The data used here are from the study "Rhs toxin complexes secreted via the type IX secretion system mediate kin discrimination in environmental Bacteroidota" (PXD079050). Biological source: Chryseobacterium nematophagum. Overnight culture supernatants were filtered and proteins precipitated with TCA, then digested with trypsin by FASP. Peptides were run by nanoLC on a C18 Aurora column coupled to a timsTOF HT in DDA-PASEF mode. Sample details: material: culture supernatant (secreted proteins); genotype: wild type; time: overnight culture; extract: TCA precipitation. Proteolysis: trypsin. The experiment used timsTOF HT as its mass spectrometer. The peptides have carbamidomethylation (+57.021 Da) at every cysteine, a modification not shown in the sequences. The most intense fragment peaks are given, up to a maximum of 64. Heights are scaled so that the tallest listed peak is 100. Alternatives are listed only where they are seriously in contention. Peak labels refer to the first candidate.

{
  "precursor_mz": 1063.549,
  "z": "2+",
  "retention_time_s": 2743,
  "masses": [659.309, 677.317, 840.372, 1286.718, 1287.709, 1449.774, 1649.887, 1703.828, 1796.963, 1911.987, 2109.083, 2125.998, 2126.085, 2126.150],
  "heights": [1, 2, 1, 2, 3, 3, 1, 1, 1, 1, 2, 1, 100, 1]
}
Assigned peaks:
y11	1286.718
y12	1449.774
y14	1649.887
y15	1796.963
y16	1911.987
b6	677.317
b7	840.372
b15	1703.828
b6-H2O	659.309
precursor	2126.085
Best hit: VDDFSLYPNPAKNELYLK (prob. 90%)
Formula: C99H148N22O30 | Bonds covered: 6 of 17 | Protein: Aminopeptidase N (D1632_13225, A0A3M7L965) | Residues: 571-588 | Taxon: Chryseobacterium nematophagum